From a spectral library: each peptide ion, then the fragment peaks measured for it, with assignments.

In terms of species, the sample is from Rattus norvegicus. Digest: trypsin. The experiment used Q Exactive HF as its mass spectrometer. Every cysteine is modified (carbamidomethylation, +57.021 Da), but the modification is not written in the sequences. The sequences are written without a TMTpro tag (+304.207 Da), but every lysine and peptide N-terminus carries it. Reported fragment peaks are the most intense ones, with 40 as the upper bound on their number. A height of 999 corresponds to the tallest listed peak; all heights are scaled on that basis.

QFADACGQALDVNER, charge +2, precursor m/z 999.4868
1996.96 ... 999; 1840.84 ... 444; 1836.83 ... 433; 1232.57 ... 382 y11; 517.27 ... 293 y4; 766.41 ... 155 b4
433.27 ... 151 b1; 1565.70 ... 141 y14; 1418.63 ... 94 y13; 1823.82 ... 90; 175.12 ... 84 y1; 1347.60 ... 84 y12
1979.94 ... 67; 1481.70 ... 64 b11; 580.34 ... 62 b2; 837.44 ... 62 b5; 1819.80 ... 61; 1001.50 ... 60 y9
1161.53 ... 52 y10; 1182.55 ... 49 b8; 651.38 ... 49 b3; 816.42 ... 43 y7; 305.21 ... 41 tag ion; 1253.59 ... 40 b9
632.30 ... 39 y5; 997.47 ... 38 b6; 405.28 ... 37 a1; 230.17 ... 37; 990.48 ... 31 p-H2O++; 1765.79 ... 30
1768.80 ... 30; 233.18 ... 28; 1865.82 ... 27; 1252.59 ... 26; 401.18 ... 26 y3-NH3; 552.35 ... 25 a2
745.38 ... 25 y6; 1868.83 ... 23; 418.20 ... 23 y3; 451.32 ... 23
Est. probability: 0.99